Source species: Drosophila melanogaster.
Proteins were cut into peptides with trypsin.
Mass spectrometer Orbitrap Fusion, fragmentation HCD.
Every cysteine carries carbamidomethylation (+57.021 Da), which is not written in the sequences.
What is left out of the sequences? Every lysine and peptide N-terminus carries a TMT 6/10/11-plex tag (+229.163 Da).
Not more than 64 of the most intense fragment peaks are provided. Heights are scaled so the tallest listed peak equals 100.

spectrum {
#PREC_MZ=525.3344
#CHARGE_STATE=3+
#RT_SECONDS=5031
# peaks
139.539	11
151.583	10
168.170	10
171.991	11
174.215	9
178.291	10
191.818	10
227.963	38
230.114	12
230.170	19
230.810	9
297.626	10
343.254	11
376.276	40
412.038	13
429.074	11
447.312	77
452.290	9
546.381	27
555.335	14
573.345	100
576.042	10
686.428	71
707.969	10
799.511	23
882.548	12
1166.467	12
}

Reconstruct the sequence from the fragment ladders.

Precursor neutral mass is 1572.981 Da (m/z 525.3344, charge state 3+).

Starting from water plus a proton (19.018), the y series reads from the C-terminus:
y1 376.276: +357.258 = K(+229.16)
y2 447.312: +71.036 = A
y3 546.381: +99.069 = V
Taking the last y ion from MH+ leaves 1027.61 = an unassigned stretch

b ions: N-terminus first, starting mass one proton (1.007):
b1 343.254: +342.247 = L/I with the terminal +229.16
b3 573.345: +230.091 = tentatively E + T, or M + V, order unknown
b4 686.428: +113.083 = L/I
b5 799.511: +113.083 = L/I

From b 799.511, y 546.381 and the neutral mass: 229.10 = tentatively Q + T, order unknown

So far the sequence reads L[230.091 Da]LL[229.10 Da]VAK, with masses in place of the unread parts. L is written for L/I.

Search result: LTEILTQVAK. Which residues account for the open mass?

The gap of 230.091 is TE, calculated 230.090.
The gap of 229.10 is TQ, calculated 229.106.
Peptide mass: 1572.986 Da (calculated).

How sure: firm, 99%
Annotated peaks:
* 376.28 = y1
* 447.31 = y2
* 546.38 = y3
* 343.25 = b1
* 573.35 = b3
* 686.43 = b4
* 799.51 = b5
* 555.34 = b3-H2O
* 882.55 = b6-H2O
* 230.11 = TQ internal
* 230.17 = cleaved tag